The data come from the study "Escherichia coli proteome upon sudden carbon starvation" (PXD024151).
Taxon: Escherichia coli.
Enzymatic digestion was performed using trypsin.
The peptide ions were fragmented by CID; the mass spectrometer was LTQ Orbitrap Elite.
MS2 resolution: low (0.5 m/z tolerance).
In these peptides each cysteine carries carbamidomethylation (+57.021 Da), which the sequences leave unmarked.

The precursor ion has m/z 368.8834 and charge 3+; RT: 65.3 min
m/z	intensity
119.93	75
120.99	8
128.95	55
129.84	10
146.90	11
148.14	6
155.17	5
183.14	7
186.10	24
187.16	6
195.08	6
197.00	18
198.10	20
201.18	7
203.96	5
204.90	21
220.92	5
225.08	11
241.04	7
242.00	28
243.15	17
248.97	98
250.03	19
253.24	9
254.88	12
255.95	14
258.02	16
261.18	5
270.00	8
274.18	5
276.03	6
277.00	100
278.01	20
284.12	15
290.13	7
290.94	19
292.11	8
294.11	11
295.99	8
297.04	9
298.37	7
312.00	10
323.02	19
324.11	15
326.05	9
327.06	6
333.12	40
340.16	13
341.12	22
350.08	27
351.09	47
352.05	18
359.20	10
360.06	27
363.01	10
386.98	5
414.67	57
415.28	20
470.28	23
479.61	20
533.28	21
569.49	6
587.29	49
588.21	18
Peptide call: FELKPTLEK (high)
Mods: none; Monoisotopic mass: 1103.6227 Da; Error: +5.2 ppm; Explained intensity: 36%; Measured neutral mass: 1103.628 Da; Residues whose order the peaks leave open: F1-E2, L3-K4, P5-L7, E8-K9
Annotation: immonium F at 119.93, a2 at 248.97, y2 at 276.03, b2 or y7+++ at 277.00, y5++ at 294.11, parent-H2O+++ at 363.01, y7++ at 414.67, y8++ or b8++ at 479.61, y5 at 587.29, y5 isotope at 588.21